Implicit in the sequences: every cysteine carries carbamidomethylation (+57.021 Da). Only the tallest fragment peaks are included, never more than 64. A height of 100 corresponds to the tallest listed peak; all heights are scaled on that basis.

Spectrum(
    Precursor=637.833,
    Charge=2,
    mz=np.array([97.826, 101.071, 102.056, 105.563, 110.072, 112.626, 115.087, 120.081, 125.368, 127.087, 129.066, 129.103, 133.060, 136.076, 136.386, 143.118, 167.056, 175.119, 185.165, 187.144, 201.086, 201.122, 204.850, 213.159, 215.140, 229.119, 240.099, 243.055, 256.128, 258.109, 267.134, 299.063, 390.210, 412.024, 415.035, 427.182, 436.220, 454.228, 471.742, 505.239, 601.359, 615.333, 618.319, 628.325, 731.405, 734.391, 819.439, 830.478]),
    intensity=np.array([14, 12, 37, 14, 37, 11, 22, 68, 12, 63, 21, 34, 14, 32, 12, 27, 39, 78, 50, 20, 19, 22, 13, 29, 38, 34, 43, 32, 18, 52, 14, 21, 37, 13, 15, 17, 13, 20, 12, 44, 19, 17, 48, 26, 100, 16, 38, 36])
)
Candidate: LDDTVILDGASR
Assignment confidence: 99%
Modified residues: none
Calculated monoisotopic mass: 1273.6514 Da
Bond coverage: 7 of 11
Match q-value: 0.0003
Source protein: DNA mismatch repair protein MutS (mutS, Q9HY08)
Location: 260-271
Organism: Pseudomonas aeruginosa
Measured neutral mass: 1273.651 Da
Interpreted peaks: {"175.119": "y1", "201.122": "a2", "229.119": "b2", "390.210": "y4", "427.182": "b4-H2O", "505.239": "y5", "618.319": "y6", "731.405": "y7", "830.478": "y8"}

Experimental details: The sample originates from Pseudomonas aeruginosa BWHPSA046. Conditions of this sample: strain: PAO1; material: total cell lysate; extract: streptavidin enrichment of desthiobiotin-clicked proteins. Digestion enzyme: trypsin. Measurements were performed with Q Exactive Plus as the instrument. Fragment m/z values are singly charged equivalents where a charge could be assigned, and as recorded otherwise.